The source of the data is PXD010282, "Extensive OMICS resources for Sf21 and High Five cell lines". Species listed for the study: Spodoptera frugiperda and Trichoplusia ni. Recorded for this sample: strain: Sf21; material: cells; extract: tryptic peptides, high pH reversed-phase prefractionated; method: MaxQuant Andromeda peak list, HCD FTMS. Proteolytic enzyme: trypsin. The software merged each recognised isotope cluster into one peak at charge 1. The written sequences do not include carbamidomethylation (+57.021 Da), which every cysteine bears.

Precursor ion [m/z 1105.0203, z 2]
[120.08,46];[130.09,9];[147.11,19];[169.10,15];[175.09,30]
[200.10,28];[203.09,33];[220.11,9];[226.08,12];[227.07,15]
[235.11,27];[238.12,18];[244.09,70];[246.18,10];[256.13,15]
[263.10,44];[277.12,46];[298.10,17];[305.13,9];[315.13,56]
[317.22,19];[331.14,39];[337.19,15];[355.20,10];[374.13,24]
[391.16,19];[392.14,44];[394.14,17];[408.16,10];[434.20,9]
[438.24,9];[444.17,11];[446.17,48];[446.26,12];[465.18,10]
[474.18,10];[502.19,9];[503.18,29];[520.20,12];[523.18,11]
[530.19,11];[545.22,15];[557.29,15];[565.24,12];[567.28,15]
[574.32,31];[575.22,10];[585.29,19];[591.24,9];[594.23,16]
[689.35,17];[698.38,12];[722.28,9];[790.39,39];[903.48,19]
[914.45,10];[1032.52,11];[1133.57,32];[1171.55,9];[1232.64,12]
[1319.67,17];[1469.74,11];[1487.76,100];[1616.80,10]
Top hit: MAQDFEPASVTEITDQEAVK, probability 0.99
Formula: C94H149N23O36S; Calculated mass: 2208.0256 Da; Precursor error: +0.2 ppm; Intensity explained: 78%; Bonds covered: 17 of 19; Precursor neutral mass: 2208.026 Da
Fragment matches: y1 +K = 147.11, y2 +V = 246.18, y3 +A = 317.22, y4 +E = 446.26, y5 +Q = 574.32, y6 +D = 689.35, y7 +T = 790.39, y8 +I = 903.48, y9 +E = 1032.52, y10 +T = 1133.57, y11 +V = 1232.64, y12 +S = 1319.67, y14 +PA = 1487.76, y15 +E = 1616.80, b2 +MA = 203.09, b3 +Q = 331.14, b4 +D = 446.17, b6 +FE = 722.28, y1-17 = 130.09, y5-17 = 557.29, y14-18 = 1469.74, a2 = 175.09, internal PA = 169.10, internal AQ = 200.10, internal DF-28 = 235.11, internal PAS-18 = 238.12, internal QD = 244.09, internal PAS = 256.13, internal DF = 263.10, internal FE = 277.12, internal AQD = 315.13, internal PASV = 355.20, internal DFE-18 = 374.13, internal QDF = 391.16, internal DFE = 392.14, internal DQEA = 444.17, internal TDQE = 474.18, internal QDFE = 520.20, internal PASVTE = 585.29, immonium F = 120.08